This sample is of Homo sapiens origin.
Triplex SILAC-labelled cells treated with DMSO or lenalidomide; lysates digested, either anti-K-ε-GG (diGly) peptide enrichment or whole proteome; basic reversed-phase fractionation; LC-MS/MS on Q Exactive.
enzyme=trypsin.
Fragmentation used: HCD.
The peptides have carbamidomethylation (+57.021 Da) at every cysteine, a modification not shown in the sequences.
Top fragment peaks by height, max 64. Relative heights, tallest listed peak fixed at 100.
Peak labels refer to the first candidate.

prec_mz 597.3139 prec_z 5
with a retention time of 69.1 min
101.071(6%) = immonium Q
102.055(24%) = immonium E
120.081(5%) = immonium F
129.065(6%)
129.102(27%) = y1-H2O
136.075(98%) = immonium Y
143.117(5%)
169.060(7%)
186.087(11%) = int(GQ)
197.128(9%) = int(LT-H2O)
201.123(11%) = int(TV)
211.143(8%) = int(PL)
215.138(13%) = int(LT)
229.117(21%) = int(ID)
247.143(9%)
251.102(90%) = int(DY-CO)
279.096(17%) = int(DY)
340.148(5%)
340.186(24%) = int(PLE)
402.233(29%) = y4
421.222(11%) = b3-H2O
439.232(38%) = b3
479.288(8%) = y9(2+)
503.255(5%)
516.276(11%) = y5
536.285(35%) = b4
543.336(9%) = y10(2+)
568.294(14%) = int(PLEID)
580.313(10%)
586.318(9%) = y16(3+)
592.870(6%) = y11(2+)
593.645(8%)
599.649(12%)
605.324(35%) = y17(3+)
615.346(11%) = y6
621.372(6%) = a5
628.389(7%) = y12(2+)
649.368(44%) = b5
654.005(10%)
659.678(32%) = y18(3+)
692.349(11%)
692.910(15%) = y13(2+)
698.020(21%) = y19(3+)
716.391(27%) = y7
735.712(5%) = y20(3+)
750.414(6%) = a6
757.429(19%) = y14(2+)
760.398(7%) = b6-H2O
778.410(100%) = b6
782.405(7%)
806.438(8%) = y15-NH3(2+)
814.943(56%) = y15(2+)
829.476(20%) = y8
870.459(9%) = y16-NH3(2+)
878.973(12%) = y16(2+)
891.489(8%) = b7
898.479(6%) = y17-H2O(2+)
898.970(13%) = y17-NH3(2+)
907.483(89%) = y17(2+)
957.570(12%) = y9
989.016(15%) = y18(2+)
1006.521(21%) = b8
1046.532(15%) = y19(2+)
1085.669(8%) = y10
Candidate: KFYPLEIDYGQDEEAVKKLTVNPGTK (high, 99%)
Formula: C136H212N32O43 | Order not fixed by the main ion series: K1-Y3, P23-K26